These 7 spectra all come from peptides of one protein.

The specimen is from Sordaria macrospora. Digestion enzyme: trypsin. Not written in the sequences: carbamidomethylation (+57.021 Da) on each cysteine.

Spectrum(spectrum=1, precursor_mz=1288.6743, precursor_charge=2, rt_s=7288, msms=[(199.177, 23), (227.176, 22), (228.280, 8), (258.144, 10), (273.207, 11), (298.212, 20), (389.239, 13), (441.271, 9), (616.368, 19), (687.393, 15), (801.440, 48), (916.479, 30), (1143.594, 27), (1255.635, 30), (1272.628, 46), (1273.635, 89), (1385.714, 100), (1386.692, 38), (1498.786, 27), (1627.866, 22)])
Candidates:
- LIAFDNFEQLIENLDNANLIEK - 0.90
Peak identities: [(1385.714, "y12"), (801.440, "y7"), (1272.628, "y11"), (916.479, "y8"), (1255.635, "y11-NH3"), (1498.786, "y13"), (1143.594, "y10"), (199.177, "a2"), (227.176, "b2"), (298.212, "b3"), (616.368, "y5"), (687.393, "y6"), (389.239, "y3"), (258.144, "y2-H2O")]

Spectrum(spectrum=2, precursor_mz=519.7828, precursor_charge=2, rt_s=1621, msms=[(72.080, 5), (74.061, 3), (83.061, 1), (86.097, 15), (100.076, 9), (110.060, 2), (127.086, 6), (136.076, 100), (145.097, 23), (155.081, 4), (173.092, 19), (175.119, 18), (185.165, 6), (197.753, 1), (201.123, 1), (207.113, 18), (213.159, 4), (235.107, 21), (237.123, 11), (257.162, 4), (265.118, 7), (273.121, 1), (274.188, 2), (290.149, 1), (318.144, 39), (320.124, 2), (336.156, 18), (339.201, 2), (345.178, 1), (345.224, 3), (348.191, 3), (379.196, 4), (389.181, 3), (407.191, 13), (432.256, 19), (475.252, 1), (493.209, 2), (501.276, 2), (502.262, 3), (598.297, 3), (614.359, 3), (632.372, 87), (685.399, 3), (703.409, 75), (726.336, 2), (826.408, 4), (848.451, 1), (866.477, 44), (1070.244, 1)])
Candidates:
- ATYALSSAVR - 0.99
Peak identities: [(136.076, "Imm-Y"), (632.372, "y6"), (703.409, "y7"), (866.477, "y8"), (318.144, "b3-H2O"), (145.097, "a2"), (235.107, "internal YA"), (173.092, "b2"), (432.256, "y4"), (336.156, "b3"), (175.119, "y1"), (207.113, "internal YA-CO"), (86.097, "Imm-L/I"), (407.191, "b4"), (237.123, "internal TY-CO"), (265.118, "internal TY"), (72.080, "Imm-V"), (379.196, "a4"), (155.081, "b2-H2O"), (257.162, "y2-NH3"), (614.359, "y6-H2O"), (74.061, "Imm-T"), (685.399, "y7-H2O"), (502.262, "b5-H2O"), (345.224, "y3"), (348.191, "internal YAL"), (389.181, "b4-H2O"), (501.276, "y5-H2O"), (274.188, "y2"), (345.178, "internal SSAV"), (201.123, "internal LS")]

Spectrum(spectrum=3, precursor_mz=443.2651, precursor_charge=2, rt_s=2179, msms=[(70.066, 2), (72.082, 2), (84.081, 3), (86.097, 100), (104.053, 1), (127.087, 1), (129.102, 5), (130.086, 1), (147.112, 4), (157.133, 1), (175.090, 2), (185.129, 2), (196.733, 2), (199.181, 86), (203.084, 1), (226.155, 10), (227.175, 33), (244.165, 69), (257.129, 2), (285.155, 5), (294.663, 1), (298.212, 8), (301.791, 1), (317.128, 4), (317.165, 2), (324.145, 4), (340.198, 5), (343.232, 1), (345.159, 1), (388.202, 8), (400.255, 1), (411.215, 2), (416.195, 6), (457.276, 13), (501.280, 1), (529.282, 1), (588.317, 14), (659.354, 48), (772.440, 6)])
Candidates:
- LLAMGGVPK - 0.99
Peak identities: [(86.097, "Imm-L/I"), (199.181, "a2"), (244.165, "y2"), (659.354, "y7"), (227.175, "b2"), (588.317, "y6"), (457.276, "y5"), (226.155, "y2-H2O"), (298.212, "b3"), (772.440, "y8"), (129.102, "y1-H2O"), (317.128, "internal AMGG"), (147.112, "y1"), (84.081, "Imm-K-NH3"), (70.066, "Imm-P"), (175.090, "internal AM-CO"), (72.082, "Imm-V"), (185.129, "internal LA"), (104.053, "Imm-M"), (343.232, "y3"), (130.086, "y1-NH3"), (203.084, "internal AM"), (400.255, "y4"), (157.133, "internal LA-CO"), (345.159, "internal MGGV"), (294.663, "y6++")]

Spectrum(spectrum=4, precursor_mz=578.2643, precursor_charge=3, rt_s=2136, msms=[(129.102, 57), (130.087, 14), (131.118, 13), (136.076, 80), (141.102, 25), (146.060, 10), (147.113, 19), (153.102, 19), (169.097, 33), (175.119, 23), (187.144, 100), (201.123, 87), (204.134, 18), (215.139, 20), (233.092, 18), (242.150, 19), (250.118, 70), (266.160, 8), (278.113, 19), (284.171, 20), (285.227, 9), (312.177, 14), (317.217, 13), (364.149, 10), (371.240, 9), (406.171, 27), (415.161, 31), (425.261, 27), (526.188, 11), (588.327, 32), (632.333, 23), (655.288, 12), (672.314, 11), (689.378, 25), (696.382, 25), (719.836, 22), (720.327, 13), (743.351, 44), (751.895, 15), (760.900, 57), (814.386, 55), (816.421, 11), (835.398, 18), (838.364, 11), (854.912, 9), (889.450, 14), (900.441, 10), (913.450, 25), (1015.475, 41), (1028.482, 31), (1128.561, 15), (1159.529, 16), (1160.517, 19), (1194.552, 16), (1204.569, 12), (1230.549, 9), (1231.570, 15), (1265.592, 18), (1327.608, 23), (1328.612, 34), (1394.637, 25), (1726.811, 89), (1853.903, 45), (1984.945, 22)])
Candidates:
- NYQPAMDVAAQEMHK - 0.99
Peak identities: [(136.076, "Imm-Y"), (250.118, "a2"), (129.102, "y1-H2O"), (814.386, "y7"), (743.351, "y6"), (1328.612, "y12 M+1"), (1028.482, "y9"), (415.161, "internal PAMD"), (406.171, "b3"), (913.450, "y8"), (1327.608, "y12"), (284.171, "y2"), (242.150, "internal VAA"), (147.113, "y1"), (278.113, "b2"), (1159.529, "y10"), (130.087, "y1-NH3"), (655.288, "y5-NH3"), (672.314, "y5"), (1230.549, "y11"), (266.160, "y2-H2O")]

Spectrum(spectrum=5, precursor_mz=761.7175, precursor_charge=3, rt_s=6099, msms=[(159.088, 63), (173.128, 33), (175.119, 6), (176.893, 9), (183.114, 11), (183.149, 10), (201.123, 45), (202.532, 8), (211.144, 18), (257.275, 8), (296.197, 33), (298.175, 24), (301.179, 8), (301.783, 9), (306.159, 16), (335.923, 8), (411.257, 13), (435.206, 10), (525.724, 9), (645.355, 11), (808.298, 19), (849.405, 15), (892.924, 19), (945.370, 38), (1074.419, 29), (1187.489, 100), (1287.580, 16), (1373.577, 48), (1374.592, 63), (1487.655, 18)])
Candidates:
- LSLWSPLLSVLEHDEEEMR - 0.99
Peak identities: [(1187.489, "y9"), (1374.592, "y11 M+1"), (1373.577, "y11"), (201.123, "b2"), (945.370, "y7"), (296.197, "b3-H2O"), (173.128, "a2"), (1074.419, "y8"), (298.175, "internal SPL"), (808.298, "y6"), (211.144, "internal PL"), (306.159, "y2"), (411.257, "internal SPLL"), (183.114, "b2-H2O"), (435.206, "y3"), (183.149, "internal PL-CO"), (175.119, "y1")]

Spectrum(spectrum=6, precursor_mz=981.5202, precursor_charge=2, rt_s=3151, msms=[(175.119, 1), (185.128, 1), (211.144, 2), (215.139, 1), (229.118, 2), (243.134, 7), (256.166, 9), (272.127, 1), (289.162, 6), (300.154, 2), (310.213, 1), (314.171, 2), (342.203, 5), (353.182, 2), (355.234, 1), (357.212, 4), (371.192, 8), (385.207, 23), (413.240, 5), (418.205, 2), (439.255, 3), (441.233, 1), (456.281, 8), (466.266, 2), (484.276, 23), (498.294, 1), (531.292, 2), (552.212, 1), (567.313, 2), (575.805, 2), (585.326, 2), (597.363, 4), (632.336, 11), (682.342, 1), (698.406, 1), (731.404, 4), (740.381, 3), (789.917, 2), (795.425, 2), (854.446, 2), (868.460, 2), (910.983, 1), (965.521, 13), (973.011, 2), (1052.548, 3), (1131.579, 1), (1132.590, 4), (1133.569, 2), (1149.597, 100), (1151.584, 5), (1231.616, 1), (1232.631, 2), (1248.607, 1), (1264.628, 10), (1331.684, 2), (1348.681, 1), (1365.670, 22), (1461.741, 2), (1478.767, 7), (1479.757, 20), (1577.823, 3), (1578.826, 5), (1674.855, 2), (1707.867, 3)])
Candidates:
- AAIEVITDPSPHVTLENR - 0.99
Peak identities: [(1149.597, "y10"), (484.276, "b5"), (385.207, "b4"), (1365.670, "y12"), (965.521, "y8"), (632.336, "y5"), (1264.628, "y11"), (256.166, "b3"), (456.281, "a5"), (243.134, "internal IE"), (1478.767, "y13"), (289.162, "y2"), (1578.826, "y14 M+1"), (413.240, "internal AIEV"), (342.203, "internal IEV"), (597.363, "b6"), (1132.590, "y10-NH3"), (357.212, "a4"), (731.404, "y6"), (1052.548, "y9"), (1577.823, "y14"), (466.266, "b5-H2O"), (314.171, "internal AIE"), (418.205, "y3"), (531.292, "y4"), (229.118, "internal EV"), (1461.741, "y13-NH3"), (868.460, "y7"), (973.011, "prec-NH3++"), (795.425, "b8-H2O"), (175.119, "y1"), (1131.579, "y10-H2O"), (1231.616, "b12"), (215.139, "internal IT"), (698.406, "b7"), (185.128, "internal AI")]

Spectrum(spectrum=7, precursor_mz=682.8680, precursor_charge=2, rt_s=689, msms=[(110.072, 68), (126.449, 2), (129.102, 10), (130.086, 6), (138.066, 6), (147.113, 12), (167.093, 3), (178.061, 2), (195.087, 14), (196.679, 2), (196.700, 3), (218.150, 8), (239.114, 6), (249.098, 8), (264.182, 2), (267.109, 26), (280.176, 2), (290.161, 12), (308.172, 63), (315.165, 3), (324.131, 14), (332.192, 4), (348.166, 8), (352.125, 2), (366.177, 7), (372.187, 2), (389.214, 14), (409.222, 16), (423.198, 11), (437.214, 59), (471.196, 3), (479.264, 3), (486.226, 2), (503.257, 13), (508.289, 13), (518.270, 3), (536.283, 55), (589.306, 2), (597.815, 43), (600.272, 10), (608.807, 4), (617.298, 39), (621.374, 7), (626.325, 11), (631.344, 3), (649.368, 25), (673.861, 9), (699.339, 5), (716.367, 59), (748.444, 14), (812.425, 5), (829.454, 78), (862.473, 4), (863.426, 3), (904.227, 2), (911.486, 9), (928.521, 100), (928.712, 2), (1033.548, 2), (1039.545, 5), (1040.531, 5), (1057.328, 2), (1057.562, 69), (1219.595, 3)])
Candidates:
- LGHEVLVNNGNAK - 0.99
Peak identities: [(928.521, "y9"), (829.454, "y8"), (1057.562, "y10"), (110.072, "Imm-H"), (308.172, "b3"), (716.367, "y7"), (437.214, "b4"), (536.283, "b5"), (597.815, "y11++"), (617.298, "y6"), (267.109, "internal HE"), (649.368, "b6"), (409.222, "a4"), (389.214, "y4"), (195.087, "internal GH"), (324.131, "internal GHE"), (508.289, "a5"), (503.257, "y5"), (290.161, "b3-H2O"), (147.113, "y1"), (626.325, "y12++"), (423.198, "internal GHEV"), (129.102, "y1-H2O"), (600.272, "y6-NH3"), (673.861, "prec-H2O++"), (911.486, "y9-NH3"), (348.166, "internal HEV-H2O"), (249.098, "internal HE-H2O"), (218.150, "y2"), (366.177, "internal HEV"), (621.374, "a6"), (130.086, "y1-NH3"), (239.114, "internal HE-CO"), (812.425, "y8-NH3"), (699.339, "y7-NH3"), (1039.545, "y10-H2O"), (1040.531, "y10-NH3"), (332.192, "y3"), (862.473, "b8"), (167.093, "internal GH-CO"), (479.264, "internal HEVL"), (518.270, "b5-H2O"), (315.165, "y3-NH3"), (1033.548, "b10"), (280.176, "a3"), (589.306, "y11-NH3++"), (486.226, "y5-NH3"), (372.187, "y4-NH3")]

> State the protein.
Nucleotide exchange factor Fes1 domain-containing protein (SMACR_04417, A0A8S8ZNA8).

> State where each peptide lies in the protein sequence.
AAIEVITDPSPHVTLENR (79-96), LIAFDNFEQLIENLDNANLIEK (97-118), LSLWSPLLSVLEHDEEEMR (119-137), LLAMGGVPK (158-166), ATYALSSAVR (184-193), NYQPAMDVAAQEMHK (194-208), LGHEVLVNNGNAK (209-221).

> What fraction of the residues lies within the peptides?
Sequence coverage: 106/244 residues, 43%.